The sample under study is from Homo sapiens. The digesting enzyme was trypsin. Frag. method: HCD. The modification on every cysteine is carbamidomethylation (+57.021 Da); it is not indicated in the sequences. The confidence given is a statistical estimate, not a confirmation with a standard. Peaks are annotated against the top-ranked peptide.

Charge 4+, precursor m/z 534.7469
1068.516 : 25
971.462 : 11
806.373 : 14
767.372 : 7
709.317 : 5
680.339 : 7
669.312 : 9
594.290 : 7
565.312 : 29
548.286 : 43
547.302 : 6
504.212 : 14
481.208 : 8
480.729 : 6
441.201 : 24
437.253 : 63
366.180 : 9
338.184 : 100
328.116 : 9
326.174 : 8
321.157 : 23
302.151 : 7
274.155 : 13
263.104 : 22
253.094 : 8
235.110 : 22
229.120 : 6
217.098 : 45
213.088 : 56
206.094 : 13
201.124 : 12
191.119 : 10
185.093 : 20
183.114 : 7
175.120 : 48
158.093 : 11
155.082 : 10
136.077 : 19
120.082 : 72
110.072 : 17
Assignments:
175.12  y1 +R
338.18  y2 +Y
437.25  y3 +V
565.31  y4 +Q
680.34  y5 +D
767.37  y6 +S
971.46  y8 +GF
1068.52  y9 +P
263.10  b2 +FD
158.09  y1-NH3
321.16  y2-NH3
547.30  y4-H2O
548.29  y4-NH3
594.29  y10-H2O++
235.11  a2
155.08  internal PG
185.09  internal DP-CO
201.12  internal DL-CO
213.09  internal DP
229.12  internal DL
253.09  internal DH
302.15  internal PGF
326.17  internal PDL
328.12  internal DPD
366.18  internal LDH
441.20  internal DPDL
481.21  internal DLDH
504.21  internal PGFSD
669.31  internal PDLDLD
110.07  H immonium
120.08  F immonium
136.08  Y immonium
Best match: FDPDLDLDHPGFSDQVYR (90%)
Mods: none
Calculated monoisotopic mass: 2134.9596 Da
Bond coverage: 9 of 17
From protein: Tyrosine 3-monooxygenase (TH, P07101)
Location: 214-231
Organism: Homo sapiens
Precursor neutral mass: 2134.958 Da